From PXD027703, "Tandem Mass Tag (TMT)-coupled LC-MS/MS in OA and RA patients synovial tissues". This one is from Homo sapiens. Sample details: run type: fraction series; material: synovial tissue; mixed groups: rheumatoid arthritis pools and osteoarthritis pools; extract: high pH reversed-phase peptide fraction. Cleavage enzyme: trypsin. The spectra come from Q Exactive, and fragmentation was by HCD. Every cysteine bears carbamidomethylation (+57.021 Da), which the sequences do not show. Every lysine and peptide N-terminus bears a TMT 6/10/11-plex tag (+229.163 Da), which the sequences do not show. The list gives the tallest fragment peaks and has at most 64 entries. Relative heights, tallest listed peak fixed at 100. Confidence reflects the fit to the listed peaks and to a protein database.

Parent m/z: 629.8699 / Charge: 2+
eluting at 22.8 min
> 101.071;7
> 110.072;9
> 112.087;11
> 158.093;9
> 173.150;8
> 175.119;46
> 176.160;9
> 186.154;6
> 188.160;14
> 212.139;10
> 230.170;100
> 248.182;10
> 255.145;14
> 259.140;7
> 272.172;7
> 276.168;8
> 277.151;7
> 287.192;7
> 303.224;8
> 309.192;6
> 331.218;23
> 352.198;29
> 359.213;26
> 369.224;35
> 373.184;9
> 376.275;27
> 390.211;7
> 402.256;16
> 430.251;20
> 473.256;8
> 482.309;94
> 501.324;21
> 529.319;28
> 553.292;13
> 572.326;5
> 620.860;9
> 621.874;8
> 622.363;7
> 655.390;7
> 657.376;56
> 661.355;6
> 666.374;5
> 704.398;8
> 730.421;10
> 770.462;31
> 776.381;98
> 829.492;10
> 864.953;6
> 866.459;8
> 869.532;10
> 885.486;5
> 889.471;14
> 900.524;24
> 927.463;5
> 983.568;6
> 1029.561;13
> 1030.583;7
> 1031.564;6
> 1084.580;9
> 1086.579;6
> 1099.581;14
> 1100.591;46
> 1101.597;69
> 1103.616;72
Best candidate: EAVQLVNTR
P(correct): 0.99
Precursor mass error: +0.7 ppm
Intensity explained: 40%
Cleavages seen: 8 of 8
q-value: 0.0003
Protein's organism: Homo sapiens
Precursor neutral mass: 1257.725 Da
Order not shown by the fragments: none
Matched peaks:
* 101.071 = imm. Q
* 112.087 = imm. R-NH3
* 158.093 = y1-NH3+
* 175.119 = y1+
* 230.170 = intact tag
* 259.140 = y2-NH3+
* 276.168 = y2+
* 331.218 = a1+
* 359.213 = b1+
* 373.184 = y3-NH3+
* 390.211 = y3+
* 402.256 = a2+
* 430.251 = b2+
* 501.324 = a3+
* 529.319 = b3+
* 620.860 = prec-H2O++
* 657.376 = b4+
* 730.421 = y6+
* 770.462 = b5+
* 829.492 = y7+
* 869.532 = b6+
* 900.524 = y8+
* 983.568 = b7+
Probable co-eluting peptide: TAVCDIPPR (2+, m/z 629.34): y2+ 272.172, y3+ 369.224, y4+ 482.309, b4+ 661.355, b5+ 776.381, b6+ 889.471